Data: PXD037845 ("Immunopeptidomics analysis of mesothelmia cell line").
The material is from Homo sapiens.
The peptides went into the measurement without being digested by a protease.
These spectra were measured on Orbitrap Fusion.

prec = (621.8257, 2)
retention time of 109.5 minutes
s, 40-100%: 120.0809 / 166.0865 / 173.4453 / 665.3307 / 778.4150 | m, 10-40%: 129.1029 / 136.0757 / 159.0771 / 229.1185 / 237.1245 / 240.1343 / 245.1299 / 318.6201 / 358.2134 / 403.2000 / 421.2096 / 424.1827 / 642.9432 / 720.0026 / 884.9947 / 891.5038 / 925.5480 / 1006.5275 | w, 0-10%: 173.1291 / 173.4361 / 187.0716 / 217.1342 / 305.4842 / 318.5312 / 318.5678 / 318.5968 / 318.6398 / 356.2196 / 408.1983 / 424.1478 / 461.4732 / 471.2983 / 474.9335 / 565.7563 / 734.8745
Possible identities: {"KEYPFILDAF": "high"}
Formula: C62H87N11O16
Calculated mass: 1241.6332 Da
Precursor mass error: +2.9 ppm
Backbone bonds with an ion: 6 of 9
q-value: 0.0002
Taxon: Homo sapiens
Fragment matches:
| m/z | ion |
|---|---|
| 120.0809 | immonium F |
| 778.4150 | b6 |
| 166.0865 | y1 |
| 665.3307 | b5 |
| 237.1245 | y2 |
| 358.2134 | int PFI |
| 421.2096 | b3 |
| 245.1299 | int PF |
| 229.1185 | int LD |
| 891.5038 | b7 |
| 1006.5275 | b8 |
| 136.0757 | immonium Y |
| 159.0771 | int DA-CO |
| 403.2000 | b3-H2O |
| 240.1343 | b2-H2O |
| 187.0716 | int DA |
| 471.2983 | int PFIL |
| 217.1342 | int PF-CO |